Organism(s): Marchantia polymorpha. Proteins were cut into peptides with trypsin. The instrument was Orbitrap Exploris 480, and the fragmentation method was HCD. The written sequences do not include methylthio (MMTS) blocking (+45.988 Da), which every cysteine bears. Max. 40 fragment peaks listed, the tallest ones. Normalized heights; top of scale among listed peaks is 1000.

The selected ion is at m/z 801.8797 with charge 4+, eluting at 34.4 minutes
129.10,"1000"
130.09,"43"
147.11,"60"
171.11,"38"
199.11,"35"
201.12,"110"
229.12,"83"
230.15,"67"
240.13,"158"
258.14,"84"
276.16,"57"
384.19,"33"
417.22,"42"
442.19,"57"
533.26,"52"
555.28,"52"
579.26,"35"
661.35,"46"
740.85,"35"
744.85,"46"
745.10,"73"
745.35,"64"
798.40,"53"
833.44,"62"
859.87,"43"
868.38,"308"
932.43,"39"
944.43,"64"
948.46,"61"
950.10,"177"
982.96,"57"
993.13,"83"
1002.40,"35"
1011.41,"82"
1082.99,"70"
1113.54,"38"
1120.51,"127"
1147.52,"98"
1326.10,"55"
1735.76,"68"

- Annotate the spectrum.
  * 147.11 = y1 +K
* 276.16 = y2 +E
* 533.26 = y4 +QE
* 661.35 = y5 +K
* 833.44 = y7 +TA
* 417.22 = y7++
* 948.46 = y8 +D
* 1120.51 = y10 +GD
* 1735.76 = y16
* 868.38 = y16++
* 579.26 = y16+++
* 932.43 = y17++ +K
* 982.96 = y18++ +T
* 1082.99 = y20++ +AE
* 1147.52 = y21++ +E
* 950.10 = y26+++
* 744.85 = y27++++ +K
* 229.12 = b2 +VE
* 798.40 = b7
* 129.10 = y1-H2O
* 130.09 = y1-NH3
* 258.14 = y2-H2O
* 859.87 = y16-NH3++
* 201.12 = a2
* 171.11 = int(PT-CO)
* 199.11 = int(PT)
* 230.15 = int(TK)
* 442.19 = int(PTEN)
* 555.28 = int(PTENI)
* 745.10 = y27++++ M+1
* 745.35 = y27++++ M+2

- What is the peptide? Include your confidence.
  VEKPTENIEAETKPSESSQGDDTAKQEEK
Conf.: 99%